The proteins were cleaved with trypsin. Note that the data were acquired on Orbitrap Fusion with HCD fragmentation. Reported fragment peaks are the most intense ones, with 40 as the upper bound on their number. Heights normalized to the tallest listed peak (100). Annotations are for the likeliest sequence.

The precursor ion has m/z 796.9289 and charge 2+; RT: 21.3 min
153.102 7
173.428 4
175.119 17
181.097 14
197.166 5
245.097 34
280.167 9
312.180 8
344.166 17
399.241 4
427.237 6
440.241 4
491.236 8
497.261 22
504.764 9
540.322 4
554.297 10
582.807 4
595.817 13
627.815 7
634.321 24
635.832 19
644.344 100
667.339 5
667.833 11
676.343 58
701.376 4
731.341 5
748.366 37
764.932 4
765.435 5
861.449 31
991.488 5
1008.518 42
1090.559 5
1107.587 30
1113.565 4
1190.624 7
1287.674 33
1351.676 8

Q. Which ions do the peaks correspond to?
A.
175.119 y1+ +R
312.180 y2+ +H
440.241 y3+ +Q
497.261 y4+ +G
634.321 y5+ +H
748.366 y6+ +N
861.449 y7+ +L
1008.518 y8+ +F
504.764 y8++
1107.587 y9+ +V
554.297 y9++
627.815 y10++ +M[Oxidation]
1351.676 y11+ +P
676.343 y11++
731.341 y6-NH3+
991.488 y8-NH3+
1090.559 y9-NH3+
1190.624 y10-CH4SO+
595.817 y10-CH4SO++
1287.674 y11-CH4SO+
644.344 y11-CH4SO++
667.833 y11-NH3++
764.932 precursor-CH4SO++
245.097 internal-PM[Oxidation]
344.166 internal-PM[Oxidation]V
491.236 internal-PM[Oxidation]VF
765.435 precursor-CH4SO++ isotope

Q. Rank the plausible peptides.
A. KIPM[Oxidation]VFLNHGQHR
Probability: 0.99

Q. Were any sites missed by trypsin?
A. Missed cleavages: 1; C-terminal to K1.

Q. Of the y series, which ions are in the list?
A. y1, y2, y3, y4, y5, y6, y7, y8, y9, y10 and y11.